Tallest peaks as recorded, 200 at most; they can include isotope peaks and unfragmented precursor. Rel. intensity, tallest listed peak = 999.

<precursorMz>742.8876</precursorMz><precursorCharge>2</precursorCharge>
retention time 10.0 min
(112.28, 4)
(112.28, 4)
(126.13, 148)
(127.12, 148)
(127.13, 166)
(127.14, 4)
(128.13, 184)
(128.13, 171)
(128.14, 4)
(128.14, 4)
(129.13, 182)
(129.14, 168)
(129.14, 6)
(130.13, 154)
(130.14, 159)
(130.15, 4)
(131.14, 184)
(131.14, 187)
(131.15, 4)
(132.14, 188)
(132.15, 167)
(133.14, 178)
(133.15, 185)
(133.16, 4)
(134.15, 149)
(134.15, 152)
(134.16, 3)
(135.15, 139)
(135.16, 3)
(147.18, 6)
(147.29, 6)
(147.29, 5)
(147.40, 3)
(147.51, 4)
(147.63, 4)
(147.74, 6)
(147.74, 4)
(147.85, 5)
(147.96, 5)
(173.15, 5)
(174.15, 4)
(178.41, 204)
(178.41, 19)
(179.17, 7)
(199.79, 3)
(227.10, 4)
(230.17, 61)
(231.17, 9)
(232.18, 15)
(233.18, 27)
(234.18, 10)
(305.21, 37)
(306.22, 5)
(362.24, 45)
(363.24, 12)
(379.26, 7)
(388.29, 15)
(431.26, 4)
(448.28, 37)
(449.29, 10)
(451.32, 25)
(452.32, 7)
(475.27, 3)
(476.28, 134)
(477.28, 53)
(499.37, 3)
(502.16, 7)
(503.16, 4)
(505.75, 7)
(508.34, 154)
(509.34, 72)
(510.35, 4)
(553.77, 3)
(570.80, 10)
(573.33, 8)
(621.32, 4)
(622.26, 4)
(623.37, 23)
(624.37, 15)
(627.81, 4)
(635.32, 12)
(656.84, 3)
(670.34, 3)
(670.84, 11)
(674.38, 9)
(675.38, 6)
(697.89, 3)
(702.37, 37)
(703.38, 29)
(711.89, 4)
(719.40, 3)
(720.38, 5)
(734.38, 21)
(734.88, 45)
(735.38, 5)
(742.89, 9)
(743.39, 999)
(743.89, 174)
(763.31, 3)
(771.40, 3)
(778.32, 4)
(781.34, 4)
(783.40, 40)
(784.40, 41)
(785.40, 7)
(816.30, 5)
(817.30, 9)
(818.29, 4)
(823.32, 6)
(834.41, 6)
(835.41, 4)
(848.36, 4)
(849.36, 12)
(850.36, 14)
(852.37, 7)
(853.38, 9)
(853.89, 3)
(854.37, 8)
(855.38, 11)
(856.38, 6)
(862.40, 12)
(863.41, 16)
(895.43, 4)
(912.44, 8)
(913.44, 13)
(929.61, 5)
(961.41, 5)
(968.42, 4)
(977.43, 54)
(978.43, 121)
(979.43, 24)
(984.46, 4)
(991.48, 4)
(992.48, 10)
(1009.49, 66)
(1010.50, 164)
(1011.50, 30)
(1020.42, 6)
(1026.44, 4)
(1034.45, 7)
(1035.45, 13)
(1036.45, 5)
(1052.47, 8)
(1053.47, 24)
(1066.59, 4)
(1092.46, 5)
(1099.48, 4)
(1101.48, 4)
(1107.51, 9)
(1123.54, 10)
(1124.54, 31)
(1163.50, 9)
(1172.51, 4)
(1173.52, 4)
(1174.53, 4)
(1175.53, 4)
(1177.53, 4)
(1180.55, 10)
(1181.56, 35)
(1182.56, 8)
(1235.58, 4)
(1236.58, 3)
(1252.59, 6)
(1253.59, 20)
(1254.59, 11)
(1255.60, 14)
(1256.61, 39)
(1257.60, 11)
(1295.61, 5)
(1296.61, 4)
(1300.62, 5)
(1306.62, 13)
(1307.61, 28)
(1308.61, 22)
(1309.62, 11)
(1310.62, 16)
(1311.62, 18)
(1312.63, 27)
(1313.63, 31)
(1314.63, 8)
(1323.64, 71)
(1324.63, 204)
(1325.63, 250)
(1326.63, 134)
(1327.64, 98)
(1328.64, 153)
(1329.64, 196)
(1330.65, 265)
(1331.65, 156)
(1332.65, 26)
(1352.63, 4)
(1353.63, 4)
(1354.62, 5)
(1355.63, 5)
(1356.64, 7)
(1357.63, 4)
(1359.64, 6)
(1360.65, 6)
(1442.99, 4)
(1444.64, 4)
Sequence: (tmtpro)-GNPEC(cam)DGK(tmtpro) (prob. 99%)
Molecular formula: C49[13C]14H103N13[15N]4O21S; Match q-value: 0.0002; Protein match: Suppressor of tumorigenicity 14 protein (ST14, Q9Y5Y6); Location: 583-590; Species: Homo sapiens; Neutral mass: 1483.761 Da
What each peak is: y1 (451.32), y2 (508.34), y3 (623.37), y4 (783.40), y5 (912.44), y6 (1009.49), y7 (1123.54), b1 (362.24), b2 (476.28), b3 (573.33), b4 (702.37), b5 (862.40), b6 (977.43), b7 (1034.45), y6-H2O (991.48), a2 (448.28), a4 (674.38), a5 (834.41), precursor 2+ (742.89), internal PEC(cam)D (502.16), whole tag (305.21), reporter (126.13), reporter (127.12), reporter (127.13), reporter (127.14), reporter (128.13), reporter (128.13), reporter (128.14), reporter (128.14), reporter (129.13), reporter (129.14), reporter (129.14), reporter (130.13), reporter (130.14), reporter (130.15), reporter (131.14), reporter (131.14), reporter (131.15), reporter (132.14), reporter (132.15), reporter (133.14), reporter (133.15), reporter (133.16), reporter (134.15), reporter (134.15), reporter (134.16), reporter (135.15), reporter (135.16), whole tag iso1 (306.22), b1 iso1 (363.24), a2 iso1 (449.29), y1 iso1 (452.32), b2 iso1 (477.28), internal PEC(cam)D iso1 (503.16), y2 iso1 (509.34), y2 iso2 (510.35), y3 iso1 (624.37), a4 iso1 (675.38), b4 iso1 (703.38), y4 iso1 (784.40), y4 iso2 (785.40), a5 iso1 (835.41)

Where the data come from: In terms of species, the sample is from Homo sapiens. Conditions of this sample: strain: HCT116; material: cell lysate; extract: soluble fraction after 48-58 °C heat gradient; multiplexed treatments: water control, O-acetyl-ADP-ribose, ADP-ribose, nicotinamide, NAD, AMP (1 mM each). Proteins were cut into peptides with trypsin. Spectra were acquired by HCD fragmentation; the instrument was Orbitrap Fusion Lumos.